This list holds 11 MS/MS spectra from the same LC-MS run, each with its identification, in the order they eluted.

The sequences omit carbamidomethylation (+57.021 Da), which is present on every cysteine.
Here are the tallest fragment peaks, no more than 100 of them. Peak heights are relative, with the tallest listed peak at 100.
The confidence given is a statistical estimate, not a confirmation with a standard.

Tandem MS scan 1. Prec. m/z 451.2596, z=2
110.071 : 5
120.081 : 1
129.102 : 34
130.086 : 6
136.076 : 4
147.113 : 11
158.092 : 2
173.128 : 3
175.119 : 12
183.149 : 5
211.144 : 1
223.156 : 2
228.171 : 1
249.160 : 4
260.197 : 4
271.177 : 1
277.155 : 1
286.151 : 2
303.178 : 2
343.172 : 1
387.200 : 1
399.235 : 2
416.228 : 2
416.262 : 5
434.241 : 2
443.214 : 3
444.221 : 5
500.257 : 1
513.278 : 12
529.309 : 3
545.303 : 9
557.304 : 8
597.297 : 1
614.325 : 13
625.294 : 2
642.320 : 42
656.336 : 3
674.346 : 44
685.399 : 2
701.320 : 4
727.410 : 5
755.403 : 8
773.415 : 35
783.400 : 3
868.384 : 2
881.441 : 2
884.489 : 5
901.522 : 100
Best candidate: KVEELAGR
Assignment confidence: 99%
Next best: none found
Peak annotations: {"158.092": "y1-NH3", "175.119": "y1", "211.144": "b2-NH3", "228.171": "b2", "286.151": "y3-NH3", "303.178": "y3", "399.235": "y4-NH3", "416.262": "y4", "443.214": "internal EELA", "545.303": "y5", "656.336": "y6-H2O", "674.346": "y6", "755.403": "y7-H2O", "773.415": "y7"}

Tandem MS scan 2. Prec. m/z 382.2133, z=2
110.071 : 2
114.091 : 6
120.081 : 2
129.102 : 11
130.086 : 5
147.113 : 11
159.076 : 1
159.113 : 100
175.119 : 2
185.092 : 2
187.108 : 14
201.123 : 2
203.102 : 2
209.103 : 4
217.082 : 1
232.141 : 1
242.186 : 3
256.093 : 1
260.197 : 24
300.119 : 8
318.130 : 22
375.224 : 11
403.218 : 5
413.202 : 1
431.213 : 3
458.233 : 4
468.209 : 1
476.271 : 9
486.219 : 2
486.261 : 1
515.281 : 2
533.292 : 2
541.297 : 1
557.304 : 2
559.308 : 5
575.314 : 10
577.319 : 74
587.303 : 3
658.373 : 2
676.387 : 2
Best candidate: SVTTDLK
Assignment confidence: 99%
Next best: none found
Peak annotations: {"129.102": "y1-H2O", "130.086": "y1-NH3", "147.113": "y1", "159.113": "a2", "185.092": "internal TT-H2O", "187.108": "b2", "201.123": "internal VT", "203.102": "internal TT", "217.082": "internal TD", "242.186": "y2-H2O", "260.197": "y2", "300.119": "internal TTD-H2O", "318.130": "internal TTD", "375.224": "y3", "431.213": "internal TTDL", "476.271": "y4", "486.219": "b5-H2O", "559.308": "y5-H2O", "577.319": "y5", "658.373": "y6-H2O", "676.387": "y6"}

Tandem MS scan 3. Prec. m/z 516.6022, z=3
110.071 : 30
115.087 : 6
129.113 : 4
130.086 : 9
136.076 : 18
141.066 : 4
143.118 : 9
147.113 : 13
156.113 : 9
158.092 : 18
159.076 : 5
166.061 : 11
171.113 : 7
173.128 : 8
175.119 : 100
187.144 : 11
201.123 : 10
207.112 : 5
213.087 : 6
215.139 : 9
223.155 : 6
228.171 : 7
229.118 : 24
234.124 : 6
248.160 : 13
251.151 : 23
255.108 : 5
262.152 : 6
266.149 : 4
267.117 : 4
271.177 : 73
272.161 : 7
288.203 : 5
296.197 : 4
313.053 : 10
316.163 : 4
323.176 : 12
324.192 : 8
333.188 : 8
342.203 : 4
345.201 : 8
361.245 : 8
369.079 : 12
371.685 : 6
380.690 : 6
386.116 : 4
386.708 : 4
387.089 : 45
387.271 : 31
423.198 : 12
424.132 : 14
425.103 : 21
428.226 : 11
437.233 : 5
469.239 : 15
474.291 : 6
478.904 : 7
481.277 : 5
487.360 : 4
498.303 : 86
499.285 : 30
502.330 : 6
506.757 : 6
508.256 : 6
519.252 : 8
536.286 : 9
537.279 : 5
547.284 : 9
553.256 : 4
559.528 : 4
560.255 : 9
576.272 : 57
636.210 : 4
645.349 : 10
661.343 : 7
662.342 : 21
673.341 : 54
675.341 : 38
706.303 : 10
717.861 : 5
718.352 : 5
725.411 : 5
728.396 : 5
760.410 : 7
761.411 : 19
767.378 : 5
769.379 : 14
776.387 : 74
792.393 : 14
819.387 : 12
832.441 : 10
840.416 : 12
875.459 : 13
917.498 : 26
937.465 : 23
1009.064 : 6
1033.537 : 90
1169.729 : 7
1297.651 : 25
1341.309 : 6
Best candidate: LHGIDHVTVGGETGR
Assignment confidence: 98%
Next best: none found
Peak annotations: {"110.071": "imm H", "129.113": "imm R", "158.092": "y1-NH3", "175.119": "y1", "223.155": "a2", "251.151": "b2", "316.163": "y3-NH3", "333.188": "y3", "386.708": "b7(2+)", "423.198": "internal HGID", "428.226": "b8-H2O(2+)", "437.233": "b8(2+)", "478.904": "y14(3+)", "506.757": "y10(2+)", "519.252": "y5", "536.286": "b5", "576.272": "y6", "645.349": "a6", "673.341": "b6", "675.341": "y7", "717.861": "y14(2+)", "776.387": "y8", "875.459": "y9", "1297.651": "y13"}

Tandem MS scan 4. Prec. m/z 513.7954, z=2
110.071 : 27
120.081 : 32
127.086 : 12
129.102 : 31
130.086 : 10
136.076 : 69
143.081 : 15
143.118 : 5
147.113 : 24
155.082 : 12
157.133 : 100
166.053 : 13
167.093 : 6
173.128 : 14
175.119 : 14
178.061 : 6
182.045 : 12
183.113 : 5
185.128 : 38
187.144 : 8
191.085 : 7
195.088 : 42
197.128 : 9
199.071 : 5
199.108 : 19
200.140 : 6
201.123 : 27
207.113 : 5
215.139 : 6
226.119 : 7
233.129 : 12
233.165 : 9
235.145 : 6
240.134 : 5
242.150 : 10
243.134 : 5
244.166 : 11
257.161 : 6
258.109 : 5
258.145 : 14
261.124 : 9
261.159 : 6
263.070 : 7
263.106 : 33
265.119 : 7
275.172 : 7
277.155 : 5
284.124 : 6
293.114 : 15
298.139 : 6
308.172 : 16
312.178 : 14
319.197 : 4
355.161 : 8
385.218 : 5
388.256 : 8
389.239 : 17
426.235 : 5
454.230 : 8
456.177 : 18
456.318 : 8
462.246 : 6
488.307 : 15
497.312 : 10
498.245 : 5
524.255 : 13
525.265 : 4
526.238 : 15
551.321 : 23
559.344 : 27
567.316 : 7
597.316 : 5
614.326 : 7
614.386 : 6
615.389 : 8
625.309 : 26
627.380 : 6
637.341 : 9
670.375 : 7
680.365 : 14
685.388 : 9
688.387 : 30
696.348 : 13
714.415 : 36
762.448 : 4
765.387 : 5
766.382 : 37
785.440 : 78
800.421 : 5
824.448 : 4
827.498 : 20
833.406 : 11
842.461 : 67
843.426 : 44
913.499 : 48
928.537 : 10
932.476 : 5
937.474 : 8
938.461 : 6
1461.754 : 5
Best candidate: LAGPEAVLEK
Assignment confidence: 99%
Next best: none found
Peak annotations: {"129.102": "y1-H2O", "130.086": "y1-NH3", "147.113": "y1", "157.133": "a2", "185.128": "b2", "226.119": "internal AGP", "242.150": "b3", "258.145": "y2-H2O", "284.124": "internal GPE", "298.139": "internal PEA", "355.161": "internal AGPE", "389.239": "y3", "488.307": "y4", "559.344": "y5", "670.375": "y6-H2O", "688.387": "y6", "785.440": "y7", "824.448": "y8-H2O", "842.461": "y8", "913.499": "y9"}

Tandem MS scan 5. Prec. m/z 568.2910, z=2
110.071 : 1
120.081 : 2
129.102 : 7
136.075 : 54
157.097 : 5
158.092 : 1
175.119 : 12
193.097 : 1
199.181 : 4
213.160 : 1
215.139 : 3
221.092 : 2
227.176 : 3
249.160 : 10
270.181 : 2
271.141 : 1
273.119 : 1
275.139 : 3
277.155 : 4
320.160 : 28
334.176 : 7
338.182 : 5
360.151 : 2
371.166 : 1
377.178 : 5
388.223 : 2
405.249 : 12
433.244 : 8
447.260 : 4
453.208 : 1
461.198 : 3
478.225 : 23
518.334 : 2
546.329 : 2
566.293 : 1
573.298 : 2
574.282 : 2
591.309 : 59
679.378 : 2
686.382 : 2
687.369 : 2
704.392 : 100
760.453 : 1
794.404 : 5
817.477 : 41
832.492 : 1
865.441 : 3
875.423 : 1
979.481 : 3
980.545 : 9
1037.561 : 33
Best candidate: GVNADLLDYR
Assignment confidence: 98%
Next best: none found
Peak annotations: {"129.102": "a2", "136.075": "imm Y", "157.097": "b2", "158.092": "y1-NH3", "175.119": "y1", "271.141": "b3", "338.182": "y2", "453.208": "y3", "566.293": "y4", "679.378": "y5", "794.404": "y6", "865.441": "y7", "979.481": "y8"}

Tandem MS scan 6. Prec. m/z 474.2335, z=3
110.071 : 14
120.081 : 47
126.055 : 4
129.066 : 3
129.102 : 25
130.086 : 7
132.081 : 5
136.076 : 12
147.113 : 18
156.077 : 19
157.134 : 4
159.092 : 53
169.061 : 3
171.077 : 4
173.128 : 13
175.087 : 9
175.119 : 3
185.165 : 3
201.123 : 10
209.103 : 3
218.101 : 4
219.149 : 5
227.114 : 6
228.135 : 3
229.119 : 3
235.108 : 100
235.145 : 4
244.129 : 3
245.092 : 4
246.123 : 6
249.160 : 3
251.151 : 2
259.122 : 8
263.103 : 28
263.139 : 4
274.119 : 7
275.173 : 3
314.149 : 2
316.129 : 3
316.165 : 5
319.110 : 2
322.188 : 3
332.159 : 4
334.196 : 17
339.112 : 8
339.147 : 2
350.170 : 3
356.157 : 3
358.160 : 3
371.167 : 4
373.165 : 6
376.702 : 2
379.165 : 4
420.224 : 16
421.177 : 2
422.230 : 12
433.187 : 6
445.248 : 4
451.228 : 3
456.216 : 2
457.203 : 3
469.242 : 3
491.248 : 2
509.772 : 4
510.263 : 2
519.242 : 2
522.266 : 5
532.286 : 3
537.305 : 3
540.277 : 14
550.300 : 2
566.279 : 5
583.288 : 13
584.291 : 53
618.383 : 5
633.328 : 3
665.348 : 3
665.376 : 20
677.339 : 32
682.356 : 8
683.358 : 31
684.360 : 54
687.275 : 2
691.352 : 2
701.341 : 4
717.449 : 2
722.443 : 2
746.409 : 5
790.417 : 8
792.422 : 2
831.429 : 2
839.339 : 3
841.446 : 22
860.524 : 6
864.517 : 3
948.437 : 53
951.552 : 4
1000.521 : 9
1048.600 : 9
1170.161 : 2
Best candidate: ESWEVIHAIEAH
Assignment confidence: 99%
Next best: none found
Peak annotations: {"110.071": "imm H", "156.077": "y1", "159.092": "imm W", "209.103": "y2-H2O", "227.114": "y2", "356.157": "y3", "445.248": "y8(2+)", "451.228": "y4-H2O", "469.242": "y4", "509.772": "y9(2+)", "522.266": "y5-H2O", "540.277": "y5", "677.339": "y6", "790.417": "y7", "1000.521": "y9-H2O"}

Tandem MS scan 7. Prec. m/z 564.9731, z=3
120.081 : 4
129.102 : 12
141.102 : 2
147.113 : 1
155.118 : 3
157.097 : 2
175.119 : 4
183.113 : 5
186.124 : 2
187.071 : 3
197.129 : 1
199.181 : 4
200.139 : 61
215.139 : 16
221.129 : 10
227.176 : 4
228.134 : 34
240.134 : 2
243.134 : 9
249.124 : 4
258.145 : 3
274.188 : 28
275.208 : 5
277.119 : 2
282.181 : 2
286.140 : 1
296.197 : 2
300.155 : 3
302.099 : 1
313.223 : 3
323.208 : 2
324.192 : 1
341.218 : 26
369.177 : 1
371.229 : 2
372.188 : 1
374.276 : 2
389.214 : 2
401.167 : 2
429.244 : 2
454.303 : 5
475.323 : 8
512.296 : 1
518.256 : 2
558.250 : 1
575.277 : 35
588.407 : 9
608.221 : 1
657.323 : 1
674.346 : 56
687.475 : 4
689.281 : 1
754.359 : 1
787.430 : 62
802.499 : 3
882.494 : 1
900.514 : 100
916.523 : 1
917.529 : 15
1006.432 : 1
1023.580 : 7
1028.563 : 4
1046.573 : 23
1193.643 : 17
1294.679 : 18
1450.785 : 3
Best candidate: LEGVTFEDDVLTVKK
Assignment confidence: 99%
Next best: none found
Peak annotations: {"120.081": "imm F", "129.102": "y1-H2O", "147.113": "y1", "215.139": "a2", "240.134": "internal GVT-H2O", "243.134": "b2", "258.145": "internal GVT", "275.208": "y2", "286.140": "internal EGV", "300.155": "b3", "374.276": "y3", "475.323": "y4", "588.407": "y5", "687.475": "y6", "802.499": "y7", "917.529": "y8", "1006.432": "b9", "1028.563": "y9-H2O", "1046.573": "y9", "1193.643": "y10", "1294.679": "y11", "1450.785": "y13"}

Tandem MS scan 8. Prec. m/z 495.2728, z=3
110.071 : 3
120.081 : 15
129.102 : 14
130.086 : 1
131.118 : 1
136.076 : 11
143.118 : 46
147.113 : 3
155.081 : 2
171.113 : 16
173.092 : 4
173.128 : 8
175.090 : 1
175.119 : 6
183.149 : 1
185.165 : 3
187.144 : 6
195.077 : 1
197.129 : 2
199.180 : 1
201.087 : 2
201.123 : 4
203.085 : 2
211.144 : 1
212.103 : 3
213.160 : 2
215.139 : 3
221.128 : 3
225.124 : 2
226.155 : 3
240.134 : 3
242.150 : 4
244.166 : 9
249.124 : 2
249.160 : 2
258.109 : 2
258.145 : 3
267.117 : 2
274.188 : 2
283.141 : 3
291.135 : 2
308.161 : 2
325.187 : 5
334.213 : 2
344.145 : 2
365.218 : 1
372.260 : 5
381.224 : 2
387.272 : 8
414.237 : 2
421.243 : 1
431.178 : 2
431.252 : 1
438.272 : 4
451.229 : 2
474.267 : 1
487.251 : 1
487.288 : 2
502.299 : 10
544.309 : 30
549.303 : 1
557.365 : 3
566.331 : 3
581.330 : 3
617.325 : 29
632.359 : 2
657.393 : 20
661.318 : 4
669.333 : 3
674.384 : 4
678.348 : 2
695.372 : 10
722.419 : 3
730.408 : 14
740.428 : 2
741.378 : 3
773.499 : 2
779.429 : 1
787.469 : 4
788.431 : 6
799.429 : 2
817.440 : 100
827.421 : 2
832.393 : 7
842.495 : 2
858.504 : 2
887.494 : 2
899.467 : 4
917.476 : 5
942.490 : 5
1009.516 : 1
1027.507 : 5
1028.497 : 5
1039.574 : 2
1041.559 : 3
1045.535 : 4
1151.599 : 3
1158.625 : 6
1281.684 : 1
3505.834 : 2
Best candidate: NPLLQEMLGDKPK as its M+1 isotope
Assignment confidence: 99%
Next best: none found
Peak annotations: {"129.102": "y1-H2O", "130.086": "y1-NH3", "147.113": "y1", "195.077": "b2-NH3", "212.103": "b2", "226.155": "y2-H2O", "244.166": "y2", "308.161": "b3-NH3", "325.187": "b3", "372.260": "y3", "414.237": "internal LGDK", "421.243": "b4-NH3", "438.272": "b4", "487.288": "y4", "544.309": "y5", "549.303": "b5-NH3", "566.331": "b5", "581.330": "internal PLLQE", "657.393": "y6", "678.348": "b6-NH3", "695.372": "b6", "788.431": "y7", "899.467": "y8-H2O", "917.476": "y8", "1045.535": "y9", "1158.625": "y10"}

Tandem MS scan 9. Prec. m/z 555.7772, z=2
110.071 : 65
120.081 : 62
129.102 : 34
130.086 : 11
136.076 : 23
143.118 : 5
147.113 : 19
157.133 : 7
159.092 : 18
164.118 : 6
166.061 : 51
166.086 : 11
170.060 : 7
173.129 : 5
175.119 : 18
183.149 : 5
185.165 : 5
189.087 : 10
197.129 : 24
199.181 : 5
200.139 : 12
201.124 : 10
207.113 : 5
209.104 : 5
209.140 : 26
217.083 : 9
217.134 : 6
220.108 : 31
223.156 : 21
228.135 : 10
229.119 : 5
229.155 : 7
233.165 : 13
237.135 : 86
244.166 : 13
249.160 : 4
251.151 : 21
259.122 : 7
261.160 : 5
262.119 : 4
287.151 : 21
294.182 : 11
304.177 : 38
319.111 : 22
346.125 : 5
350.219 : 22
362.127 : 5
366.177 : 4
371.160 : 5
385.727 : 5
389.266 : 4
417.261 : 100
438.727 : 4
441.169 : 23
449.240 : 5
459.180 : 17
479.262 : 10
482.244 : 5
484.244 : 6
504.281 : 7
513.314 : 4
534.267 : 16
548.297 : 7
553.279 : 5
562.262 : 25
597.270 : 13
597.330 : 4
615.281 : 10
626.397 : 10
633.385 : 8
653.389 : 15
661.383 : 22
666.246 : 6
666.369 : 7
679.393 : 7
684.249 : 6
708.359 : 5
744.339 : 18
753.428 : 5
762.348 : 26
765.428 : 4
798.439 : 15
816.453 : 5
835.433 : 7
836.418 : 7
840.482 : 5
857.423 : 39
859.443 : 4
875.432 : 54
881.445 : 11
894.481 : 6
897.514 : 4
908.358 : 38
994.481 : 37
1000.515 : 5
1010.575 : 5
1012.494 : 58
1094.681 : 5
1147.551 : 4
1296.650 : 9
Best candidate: SEEVIAGMFK
Assignment confidence: 85%
Next best: none of these, 15%
Peak annotations: {"120.081": "imm F", "129.102": "y1-H2O", "130.086": "y1-NH3", "147.113": "y1", "189.087": "a2", "217.083": "b2", "294.182": "y2", "346.125": "b3", "482.244": "y4", "553.279": "y5", "666.369": "y6", "765.428": "y7", "894.481": "y8"}

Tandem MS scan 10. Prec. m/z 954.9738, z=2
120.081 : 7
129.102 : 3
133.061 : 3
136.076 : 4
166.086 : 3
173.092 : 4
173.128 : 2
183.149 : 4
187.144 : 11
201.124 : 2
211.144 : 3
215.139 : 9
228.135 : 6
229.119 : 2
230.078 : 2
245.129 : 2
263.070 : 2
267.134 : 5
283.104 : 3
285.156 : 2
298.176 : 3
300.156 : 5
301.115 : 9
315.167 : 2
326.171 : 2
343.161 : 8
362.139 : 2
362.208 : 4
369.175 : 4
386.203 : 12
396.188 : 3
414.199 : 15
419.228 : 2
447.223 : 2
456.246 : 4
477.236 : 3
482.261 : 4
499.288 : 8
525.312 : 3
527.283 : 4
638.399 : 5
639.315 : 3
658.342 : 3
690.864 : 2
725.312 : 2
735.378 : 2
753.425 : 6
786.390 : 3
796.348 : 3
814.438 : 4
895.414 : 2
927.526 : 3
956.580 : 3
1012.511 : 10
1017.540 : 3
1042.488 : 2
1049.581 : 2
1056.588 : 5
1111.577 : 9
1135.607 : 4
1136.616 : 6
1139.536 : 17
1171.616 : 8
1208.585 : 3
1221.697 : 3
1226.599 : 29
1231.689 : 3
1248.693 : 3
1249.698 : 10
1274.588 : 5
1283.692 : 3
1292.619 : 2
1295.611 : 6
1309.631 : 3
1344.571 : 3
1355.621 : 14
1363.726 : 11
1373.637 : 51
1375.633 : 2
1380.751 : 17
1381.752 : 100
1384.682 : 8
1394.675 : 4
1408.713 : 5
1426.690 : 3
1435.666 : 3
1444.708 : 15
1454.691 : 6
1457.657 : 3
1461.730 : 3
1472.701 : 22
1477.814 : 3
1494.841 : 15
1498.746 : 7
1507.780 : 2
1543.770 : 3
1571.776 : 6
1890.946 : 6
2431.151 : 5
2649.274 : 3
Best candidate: TRGPLLDSGDVDM[+15.9949]VVATF
Assignment confidence: 99%
Next best: none found
Peak annotations: {"120.081": "imm F", "166.086": "y1", "267.134": "y2", "362.139": "internal VDM[+15.9949]", "419.228": "y4-H2O", "525.312": "b5", "638.399": "b6", "753.425": "b7", "786.390": "b15(2+)", "1012.511": "b10", "1111.577": "b11", "1208.585": "b12-H2O", "1226.599": "b12", "1309.631": "b13-CH4SO", "1355.621": "b13-H2O", "1373.637": "b13", "1408.713": "b14-CH4SO", "1444.708": "a14", "1454.691": "b14-H2O", "1472.701": "b14", "1507.780": "b15-CH4SO", "1543.770": "a15", "1571.776": "b15"}

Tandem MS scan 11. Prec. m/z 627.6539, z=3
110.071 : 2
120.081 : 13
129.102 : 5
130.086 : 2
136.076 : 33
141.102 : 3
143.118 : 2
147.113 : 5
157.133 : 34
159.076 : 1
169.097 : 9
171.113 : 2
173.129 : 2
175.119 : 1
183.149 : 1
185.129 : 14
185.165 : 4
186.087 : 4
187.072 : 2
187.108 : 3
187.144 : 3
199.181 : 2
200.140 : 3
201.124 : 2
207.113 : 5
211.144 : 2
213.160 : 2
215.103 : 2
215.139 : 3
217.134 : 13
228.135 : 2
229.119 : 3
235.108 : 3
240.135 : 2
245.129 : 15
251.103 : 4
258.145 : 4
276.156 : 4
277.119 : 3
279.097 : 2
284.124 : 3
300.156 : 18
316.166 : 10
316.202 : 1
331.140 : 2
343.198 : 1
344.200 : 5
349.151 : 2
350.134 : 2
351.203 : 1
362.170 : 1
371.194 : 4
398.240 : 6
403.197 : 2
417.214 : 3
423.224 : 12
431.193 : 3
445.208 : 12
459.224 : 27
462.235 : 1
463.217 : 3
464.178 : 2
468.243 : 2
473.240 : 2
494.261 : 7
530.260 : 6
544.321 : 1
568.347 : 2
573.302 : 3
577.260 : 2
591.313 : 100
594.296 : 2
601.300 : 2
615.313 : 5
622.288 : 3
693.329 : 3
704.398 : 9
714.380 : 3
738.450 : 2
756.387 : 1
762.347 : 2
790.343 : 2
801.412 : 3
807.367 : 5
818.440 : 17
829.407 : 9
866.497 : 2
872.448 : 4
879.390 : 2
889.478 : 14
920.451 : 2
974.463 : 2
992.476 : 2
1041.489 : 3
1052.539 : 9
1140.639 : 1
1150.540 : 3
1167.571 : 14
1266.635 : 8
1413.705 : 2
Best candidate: AIDAPFVDYANIPAFEK
Assignment confidence: 99%
Next best: none found
Peak annotations: {"120.081": "imm F", "129.102": "y1-H2O", "130.086": "y1-NH3", "136.076": "imm Y", "141.102": "internal AP-CO", "147.113": "y1", "157.133": "a2", "159.076": "internal DA-CO", "169.097": "internal AP", "183.149": "internal IP-CO", "185.129": "b2", "186.087": "internal AN", "187.072": "internal DA", "187.108": "internal VD-CO", "200.140": "internal NI-CO", "201.124": "internal ID-CO", "207.113": "internal YA-CO", "211.144": "internal IP", "215.103": "internal VD", "217.134": "internal PF-CO", "228.135": "internal NI", "229.119": "internal ID", "235.108": "internal YA", "245.129": "internal PF", "251.103": "internal DY-CO", "258.145": "y2-H2O", "276.156": "y2", "277.119": "internal FE", "279.097": "internal DY", "284.124": "internal DAP", "300.156": "b3", "316.166": "internal APF", "343.198": "a4", "349.151": "internal YAN", "350.134": "internal DYA", "362.170": "internal FVD", "371.194": "b4", "423.224": "y3", "431.193": "internal DAPF", "445.208": "internal PAFE", "459.224": "internal PFVD", "462.235": "internal YANI", "464.178": "internal DYAN", "468.243": "b5", "494.261": "y4", "573.302": "y5-H2O", "591.313": "y5", "615.313": "b6", "622.288": "internal PFVDY", "693.329": "internal PFVDYA", "704.398": "y6", "714.380": "b7", "801.412": "y7-NH3", "818.440": "y7", "829.407": "b8", "872.448": "y8-NH3", "889.478": "y8", "974.463": "b9-H2O", "992.476": "b9", "1052.539": "y9", "1150.540": "y10-NH3", "1167.571": "y10", "1266.635": "y11", "1413.705": "y12"}

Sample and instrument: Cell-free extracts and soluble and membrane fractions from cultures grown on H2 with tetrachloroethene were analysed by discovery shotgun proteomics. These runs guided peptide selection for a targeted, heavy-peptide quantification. The sample was digested using trypsin. The spectra were recorded on Orbitrap Exploris 480.